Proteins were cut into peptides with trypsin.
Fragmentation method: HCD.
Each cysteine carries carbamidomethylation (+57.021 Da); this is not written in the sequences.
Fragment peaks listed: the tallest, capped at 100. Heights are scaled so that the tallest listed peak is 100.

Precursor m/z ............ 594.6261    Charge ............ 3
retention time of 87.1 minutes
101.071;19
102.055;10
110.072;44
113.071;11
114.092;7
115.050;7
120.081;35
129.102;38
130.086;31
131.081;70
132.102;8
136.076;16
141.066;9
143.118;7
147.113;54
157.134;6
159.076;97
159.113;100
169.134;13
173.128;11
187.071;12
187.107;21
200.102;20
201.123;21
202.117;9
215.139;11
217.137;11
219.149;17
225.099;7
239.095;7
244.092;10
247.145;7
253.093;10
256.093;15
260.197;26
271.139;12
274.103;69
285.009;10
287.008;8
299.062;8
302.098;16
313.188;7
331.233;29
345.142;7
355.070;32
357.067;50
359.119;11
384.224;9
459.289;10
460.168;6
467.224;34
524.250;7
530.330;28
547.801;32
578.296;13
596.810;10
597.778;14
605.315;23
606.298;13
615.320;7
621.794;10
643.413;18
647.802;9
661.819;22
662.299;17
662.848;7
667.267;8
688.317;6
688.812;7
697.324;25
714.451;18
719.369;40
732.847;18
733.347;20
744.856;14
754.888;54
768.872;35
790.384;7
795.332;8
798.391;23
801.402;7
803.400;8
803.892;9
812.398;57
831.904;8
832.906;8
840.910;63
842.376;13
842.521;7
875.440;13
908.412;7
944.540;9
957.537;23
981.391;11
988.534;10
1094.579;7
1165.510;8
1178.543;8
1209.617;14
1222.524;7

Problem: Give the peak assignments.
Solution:
- y1+, 147.11
- y2+, 260.20
- y3+, 331.23
- y4+, 459.29
- y5+, 530.33
- y6+, 643.41
- y7+, 714.45
- y9+, 957.54
- y10++, 547.80
- y11+, 1209.62
- y11++, 605.32
- y13++, 719.37
- y14++, 754.89
- y15++, 812.40
- y16++, 840.91
- b2+, 159.08
- b3+, 274.10
- b4+, 345.14
- b5+, 460.17
- b13++, 662.30
- y1-H2O+, 129.10
- y1-NH3+, 130.09
- y15-H2O++, 803.40
- y15-NH3++, 803.89
- y16-H2O++, 831.90
- b2-H2O+, 141.07
- b3-H2O+, 256.09
- a2+, 131.08
- int(DA), 187.07
- int(QA), 200.10
- int(DH-CO), 225.10
- int(DQ), 244.09
- int(DH), 253.09
- int(AQA), 271.14
- int(DAD), 302.10
- int(QAL), 313.19
- int(GDAD), 359.12
- int(QALA), 384.22
- Q immonium, 101.07
- H immonium, 110.07

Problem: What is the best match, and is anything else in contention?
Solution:
1) TGDADIDHDQALAQAIK: 0.99